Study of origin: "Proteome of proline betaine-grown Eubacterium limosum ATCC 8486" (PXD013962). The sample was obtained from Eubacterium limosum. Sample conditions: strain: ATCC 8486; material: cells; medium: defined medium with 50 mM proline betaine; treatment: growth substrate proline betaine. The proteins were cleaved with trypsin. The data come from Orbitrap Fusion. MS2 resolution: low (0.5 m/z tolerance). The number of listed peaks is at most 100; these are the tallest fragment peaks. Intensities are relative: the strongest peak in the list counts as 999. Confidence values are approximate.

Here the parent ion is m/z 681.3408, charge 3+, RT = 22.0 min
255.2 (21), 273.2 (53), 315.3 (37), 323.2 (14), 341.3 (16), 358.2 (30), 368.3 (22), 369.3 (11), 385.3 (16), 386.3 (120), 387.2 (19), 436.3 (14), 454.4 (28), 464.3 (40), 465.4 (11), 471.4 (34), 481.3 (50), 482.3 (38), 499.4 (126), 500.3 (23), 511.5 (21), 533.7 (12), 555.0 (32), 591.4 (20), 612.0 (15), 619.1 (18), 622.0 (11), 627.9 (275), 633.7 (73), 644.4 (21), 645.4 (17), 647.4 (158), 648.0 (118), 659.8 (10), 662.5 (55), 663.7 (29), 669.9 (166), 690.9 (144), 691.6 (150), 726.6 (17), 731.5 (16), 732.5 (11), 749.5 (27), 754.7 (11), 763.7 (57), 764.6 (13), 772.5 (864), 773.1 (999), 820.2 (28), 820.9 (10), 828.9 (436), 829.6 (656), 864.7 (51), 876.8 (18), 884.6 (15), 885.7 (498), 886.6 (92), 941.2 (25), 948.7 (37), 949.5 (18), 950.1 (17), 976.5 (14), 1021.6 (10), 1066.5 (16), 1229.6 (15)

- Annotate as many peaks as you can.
  y3	315.3
y5	591.4
y10²⁺	555.0
y12²⁺	647.4
y13²⁺	690.9
y14²⁺	772.5
y15²⁺	828.9
y16²⁺	885.7
b3	273.2
b4	386.3
b5	499.4
b7	749.5
b16²⁺	864.7
b18²⁺	948.7
b3-H2O	255.2
b4-H2O	368.3
b5-H2O	481.3
b6-H2O	644.4
a4	358.2
a5	471.4
b4 isotope	387.2
b5 isotope	500.3

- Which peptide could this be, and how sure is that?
  #1 GSQLIYSGQSHGHVFEPAK 99%

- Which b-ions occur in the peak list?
  b3, b4, b5, b7, b16 and b18.

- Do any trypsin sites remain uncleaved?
  No.

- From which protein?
  Class II glutamine amidotransferase (PTZ04_04750, A0ABT5UKW5), residues 229 to 247 (other genes whose proteins hold it: 1).

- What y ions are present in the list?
  y3, y5, y10, y12, y13, y14, y15 and y16.